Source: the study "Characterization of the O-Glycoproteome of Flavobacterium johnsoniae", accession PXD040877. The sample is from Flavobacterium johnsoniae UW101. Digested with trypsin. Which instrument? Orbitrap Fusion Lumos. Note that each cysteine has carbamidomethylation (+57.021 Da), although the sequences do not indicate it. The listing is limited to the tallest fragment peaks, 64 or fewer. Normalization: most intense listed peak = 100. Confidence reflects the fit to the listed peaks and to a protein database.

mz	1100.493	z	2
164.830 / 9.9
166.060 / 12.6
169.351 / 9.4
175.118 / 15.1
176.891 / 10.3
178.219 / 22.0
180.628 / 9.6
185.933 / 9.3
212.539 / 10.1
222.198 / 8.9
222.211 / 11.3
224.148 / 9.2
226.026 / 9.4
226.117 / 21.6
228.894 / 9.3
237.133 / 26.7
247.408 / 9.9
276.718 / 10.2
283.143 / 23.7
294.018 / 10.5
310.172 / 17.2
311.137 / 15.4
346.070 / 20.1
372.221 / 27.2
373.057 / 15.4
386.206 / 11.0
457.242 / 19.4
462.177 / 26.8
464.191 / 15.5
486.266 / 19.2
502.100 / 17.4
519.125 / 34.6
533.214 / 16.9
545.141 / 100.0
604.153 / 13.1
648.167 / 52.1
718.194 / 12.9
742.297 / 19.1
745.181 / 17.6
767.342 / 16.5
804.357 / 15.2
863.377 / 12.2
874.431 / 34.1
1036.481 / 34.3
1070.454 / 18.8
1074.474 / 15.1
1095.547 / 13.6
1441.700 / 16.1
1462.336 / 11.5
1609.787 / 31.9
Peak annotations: 310.17 = y2 | 457.24 = y3 | 237.13 = b2 | 804.36 = b7 | 1070.45 = b9 | 742.30 = b12^2 | 863.38 = b14-H2O^2
Best match: VHSDHLDEHHEM(ox)LFFYK (0.90)
Formula: C100H138N26O29S
Source protein: Uncharacterized protein (Fjoh_2866, A5FFY9)
Species: Flavobacterium johnsoniae
Neutral mass: 2198.971 Da
Order not fixed by the main ion series: V1-H2, S3-D7, E8-H9, H10-M12, L13-F14, Y16-K17